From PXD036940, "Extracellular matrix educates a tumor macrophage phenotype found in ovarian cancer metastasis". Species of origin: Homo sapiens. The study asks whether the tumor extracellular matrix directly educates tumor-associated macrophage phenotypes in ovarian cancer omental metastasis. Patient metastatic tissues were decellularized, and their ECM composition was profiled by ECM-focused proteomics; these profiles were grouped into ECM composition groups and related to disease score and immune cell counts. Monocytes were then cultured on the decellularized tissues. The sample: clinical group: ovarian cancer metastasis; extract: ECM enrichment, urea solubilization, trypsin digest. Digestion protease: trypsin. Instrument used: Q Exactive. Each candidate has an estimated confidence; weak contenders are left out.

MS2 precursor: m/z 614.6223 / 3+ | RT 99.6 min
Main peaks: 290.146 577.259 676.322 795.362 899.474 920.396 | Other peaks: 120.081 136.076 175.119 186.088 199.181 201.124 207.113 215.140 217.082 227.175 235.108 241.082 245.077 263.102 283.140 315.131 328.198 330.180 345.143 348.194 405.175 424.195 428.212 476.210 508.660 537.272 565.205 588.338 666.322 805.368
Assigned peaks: 175.119: y1, 290.146: y2, 405.175: y3, 476.210: y4, 577.259: y5, 676.322: y6, 805.368: y7, 920.396: y8, 235.108: b2, 348.194: b3, 330.180: b3-H2O, 207.113: a2, 186.088: int(GQ), 199.181: int(IL-CO), 201.124: int(VT), 217.082: int(DE-CO), 227.175: int(IL), 245.077: int(DE), 263.102: int(FD), 315.131: int(GQE), 428.212: int(LGQE), 120.081: F immonium
Possible peptides:
1. SFILGQEFDEVTADDR (confidence 0.99)
Formula: C80H120N20O30 | Calculated mass: 1840.8479 Da | Mass error: -1.5 ppm | From protein: Fatty acid-binding protein, adipocyte (FABP4, P15090) | Location: 64-79 | Taxon: Homo sapiens